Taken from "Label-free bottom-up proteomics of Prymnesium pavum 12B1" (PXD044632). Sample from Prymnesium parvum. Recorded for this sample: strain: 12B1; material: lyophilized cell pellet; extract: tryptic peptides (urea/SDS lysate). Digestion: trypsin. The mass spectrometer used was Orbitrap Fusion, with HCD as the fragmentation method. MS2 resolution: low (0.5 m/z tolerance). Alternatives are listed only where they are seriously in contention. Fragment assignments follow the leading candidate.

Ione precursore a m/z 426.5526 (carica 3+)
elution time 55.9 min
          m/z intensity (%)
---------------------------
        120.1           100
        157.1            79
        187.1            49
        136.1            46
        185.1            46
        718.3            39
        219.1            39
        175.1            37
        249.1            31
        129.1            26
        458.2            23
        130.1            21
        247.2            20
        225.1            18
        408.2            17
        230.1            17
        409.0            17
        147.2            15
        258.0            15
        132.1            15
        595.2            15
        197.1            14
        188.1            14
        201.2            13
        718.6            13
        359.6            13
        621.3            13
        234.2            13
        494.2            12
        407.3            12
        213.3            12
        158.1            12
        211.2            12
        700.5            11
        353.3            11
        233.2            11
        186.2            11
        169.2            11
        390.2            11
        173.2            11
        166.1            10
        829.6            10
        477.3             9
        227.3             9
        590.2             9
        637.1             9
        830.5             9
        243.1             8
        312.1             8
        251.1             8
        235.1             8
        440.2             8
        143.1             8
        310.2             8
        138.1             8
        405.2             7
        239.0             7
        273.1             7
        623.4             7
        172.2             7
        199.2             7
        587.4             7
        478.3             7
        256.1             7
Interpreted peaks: 147.2 -> y1; 234.2 -> y2; 458.2 -> y4; 621.3 -> y5; 718.3 -> y6; 359.6 -> y6²⁺; 185.1 -> b2; 129.1 -> y1-H2O; 440.2 -> y4-H2O; 157.1 -> a2; 256.1 -> a3; 120.1 -> Imm-F; 136.1 -> Imm-Y
Possible sequences:
  ALVFEPYSHSK (confident)
Formula: C60H88N14O17 | Calculated monoisotopic mass: 1276.6452 Da | Error: -7.2 ppm | Precursor neutral mass: 1276.636 Da